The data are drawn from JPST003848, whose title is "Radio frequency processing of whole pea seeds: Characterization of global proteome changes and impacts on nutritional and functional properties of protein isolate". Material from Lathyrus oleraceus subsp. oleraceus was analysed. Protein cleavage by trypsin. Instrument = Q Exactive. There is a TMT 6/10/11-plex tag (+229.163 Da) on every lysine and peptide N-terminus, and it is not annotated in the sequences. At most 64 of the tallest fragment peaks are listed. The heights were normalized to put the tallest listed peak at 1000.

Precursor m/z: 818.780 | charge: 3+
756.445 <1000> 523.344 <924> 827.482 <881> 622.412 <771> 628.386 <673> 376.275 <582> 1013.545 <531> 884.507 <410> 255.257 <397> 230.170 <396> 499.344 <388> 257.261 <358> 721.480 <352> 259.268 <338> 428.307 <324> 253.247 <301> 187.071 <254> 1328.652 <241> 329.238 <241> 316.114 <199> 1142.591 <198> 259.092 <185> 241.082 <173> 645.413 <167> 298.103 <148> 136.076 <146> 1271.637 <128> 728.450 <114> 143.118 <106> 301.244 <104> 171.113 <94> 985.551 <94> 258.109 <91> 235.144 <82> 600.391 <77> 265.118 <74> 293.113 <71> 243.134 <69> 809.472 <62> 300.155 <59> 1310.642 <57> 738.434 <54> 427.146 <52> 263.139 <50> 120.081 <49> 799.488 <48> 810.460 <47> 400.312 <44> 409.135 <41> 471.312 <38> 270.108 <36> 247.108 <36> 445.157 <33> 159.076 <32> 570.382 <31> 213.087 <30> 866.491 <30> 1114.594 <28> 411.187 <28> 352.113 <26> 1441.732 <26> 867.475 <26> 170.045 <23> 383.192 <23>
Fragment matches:
ion	m/z
y1 +K	376.275
y2 +F	523.344
y3 +V	622.412
y4 +V	721.480
b1 +V	329.238
b2 +V	428.307
b3 +A	499.344
b4 +E	628.386
b5 +Q	756.445
b6 +A	827.482
b7 +G	884.507
b8 +E	1013.545
b9 +E	1142.591
b10 +E	1271.637
b11 +G	1328.652
b12 +L	1441.732
b5-H2O	738.434
b6-H2O	809.472
b6-NH3	810.460
b7-H2O	866.491
b7-NH3	867.475
b11-H2O	1310.642
a1	301.244
a2	400.312
a4	600.391
a5	728.450
a6	799.488
a8	985.551
a9	1114.594
internal VA-CO	143.118
internal GE-CO	159.076
internal VA	171.113
internal GE	187.071
internal YV-CO	235.144
internal EE-H2O	241.082
internal LE	243.134
internal EQ	258.109
internal EE	259.092
internal YV	263.139
internal EY-CO	265.118
internal EY	293.113
internal GEE-H2O	298.103
internal VAE	300.155
internal GEE	316.114
internal GEEE	445.157
immonium F	120.081
immonium Y	136.076
cleaved tag	230.170
ID: VVAEQAGEEEGLEYVVFK
Conf.: 0.99
Molecular formula: C106[13C]8H178N22[15N]2O35
Theoretical neutral mass: 2453.3096 Da
Bonds covered: 16 of 17
Observed mass: 2453.318 Da
Peptide ends: one end was not made by the enzyme
Order taken from the database: E13-Y14